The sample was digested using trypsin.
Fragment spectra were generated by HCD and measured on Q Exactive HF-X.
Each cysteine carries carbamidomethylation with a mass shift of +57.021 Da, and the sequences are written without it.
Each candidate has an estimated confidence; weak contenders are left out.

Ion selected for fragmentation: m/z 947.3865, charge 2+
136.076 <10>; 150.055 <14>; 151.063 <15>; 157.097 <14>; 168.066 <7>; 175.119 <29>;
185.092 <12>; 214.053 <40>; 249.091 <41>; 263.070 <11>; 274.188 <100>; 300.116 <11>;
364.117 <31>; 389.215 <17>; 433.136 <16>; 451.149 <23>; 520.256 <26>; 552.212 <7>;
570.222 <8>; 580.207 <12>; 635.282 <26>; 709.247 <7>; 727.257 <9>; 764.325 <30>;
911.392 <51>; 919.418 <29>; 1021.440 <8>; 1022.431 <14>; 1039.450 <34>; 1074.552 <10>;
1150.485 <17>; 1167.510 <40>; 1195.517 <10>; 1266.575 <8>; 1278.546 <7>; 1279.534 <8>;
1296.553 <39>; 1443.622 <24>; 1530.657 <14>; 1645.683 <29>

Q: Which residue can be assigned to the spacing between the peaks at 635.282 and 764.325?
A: With a residue mass of 129.043, glutamate (E) matches the gap of 129.043.

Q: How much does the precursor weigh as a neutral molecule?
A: 1892.758 Da [(m/z − 1.00728) × 2].

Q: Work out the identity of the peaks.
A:
ion	m/z
y(1) +R	175.119
y(2) +V	274.188
y(3) +D	389.215
y(4) +M	520.256
y(5) +D	635.282
y(6) +E	764.325
y(7) +F	911.392
y(8) +Q	1039.450
y(9) +Q	1167.510
y(10) +E	1296.553
y(11) +F	1443.622
y(12) +S	1530.657
y(13) +D	1645.683
b(2) +TM[Oxidation]	249.091
b(3) +D	364.117
b(4) +S	451.149
b(6) +FE	727.257
y(8)-H2O	1021.440
y(8)-NH3	1022.431
y(9)-NH3	1150.485
y(10)-H2O	1278.546
y(10)-NH3	1279.534
b(2)-CH4SO	185.092
b(3)-CH4SO	300.116
b(4)-H2O	433.136
b(5)-H2O	580.207
b(6)-H2O	709.247
M[Oxidation]D internal	263.070

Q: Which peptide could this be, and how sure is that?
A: TM[Oxidation]DSFEQQFEDMDVR
Probability correct: 0.99

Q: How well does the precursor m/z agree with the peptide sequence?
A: The calculated m/z comes out at 947.3851, for an error of +1.5 ppm.

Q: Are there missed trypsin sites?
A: Count: 0.

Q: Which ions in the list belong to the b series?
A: b2, b3, b4 and b6.